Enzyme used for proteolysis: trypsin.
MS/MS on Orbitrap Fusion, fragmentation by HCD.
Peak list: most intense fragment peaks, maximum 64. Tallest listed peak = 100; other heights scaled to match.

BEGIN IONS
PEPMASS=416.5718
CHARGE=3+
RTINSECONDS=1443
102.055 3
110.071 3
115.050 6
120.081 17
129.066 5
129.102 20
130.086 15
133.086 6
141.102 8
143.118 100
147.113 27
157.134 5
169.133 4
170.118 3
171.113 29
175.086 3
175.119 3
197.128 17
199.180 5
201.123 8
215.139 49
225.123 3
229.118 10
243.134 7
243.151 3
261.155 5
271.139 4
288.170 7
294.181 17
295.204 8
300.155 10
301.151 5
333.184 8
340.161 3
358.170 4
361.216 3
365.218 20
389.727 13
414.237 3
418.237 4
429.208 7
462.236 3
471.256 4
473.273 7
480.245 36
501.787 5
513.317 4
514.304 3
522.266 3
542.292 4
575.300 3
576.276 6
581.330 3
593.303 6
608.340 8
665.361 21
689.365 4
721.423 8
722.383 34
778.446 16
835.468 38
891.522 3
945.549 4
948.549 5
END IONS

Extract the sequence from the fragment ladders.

The precursor at m/z 416.5718 with charge 3+ has a neutral mass of 1246.694 Da.

We read the y series from the C-terminus, starting from water plus a proton (19.018):
y1 147.113: +128.095 = K
y2 294.181: +147.068 = F
y3 365.218: +71.037 = A
y4 480.245: +115.027 = D
y 722.383: +242.138 = a gap that may be E + L/I, or K + N (this step gives no order)
y 835.468: +113.085 = L/I
y 948.549: +113.081 = L/I
What remains between the final y ion and the whole peptide (MH+)? 299.15 = a gap that may be L/I + W (this step gives no order)

We read the b series from the N-terminus, starting from a proton (1.007):
b2 171.113: +170.106 = a gap that may be A + V, or G + L/I (this step gives no order)
b3 300.155: +129.042 = E

Putting the steps together: <170.106>ELL<242.138>DAFK. This is not a full sequence. Leu and Ile weigh the same, so both are written L.

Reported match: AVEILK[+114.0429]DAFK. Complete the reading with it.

AV weighs 170.106, for the gap of 170.106.
K[+114.0429] weighs 242.138, for the gap of 242.138.
Whole peptide: calculated 1246.692 Da, measured 1246.694.

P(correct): 99%
Fragment assignments: 147.113 = y(1), 294.181 = y(2), 365.218 = y(3), 480.245 = y(4), 722.383 = y(5), 835.468 = y(6), 418.237 = y(6)^2, 948.549 = y(7), 171.113 = b(2), 300.155 = b(3), 129.102 = y(1)-H2O, 130.086 = y(1)-NH3, 462.236 = y(4)-H2O, 542.292 = b(9)-H2O^2, 143.118 = a(2), 201.123 = int VE-CO, 215.139 = int EI-CO, 225.123 = int EI-H2O, 229.118 = int VE, 243.134 = int EI, 358.170 = int K[+114.0429]D, 429.208 = int K[+114.0429]DA, 471.256 = int LK[+114.0429]D, 576.276 = int K[+114.0429]DAF, 102.055 = Imm-E, 120.081 = Imm-F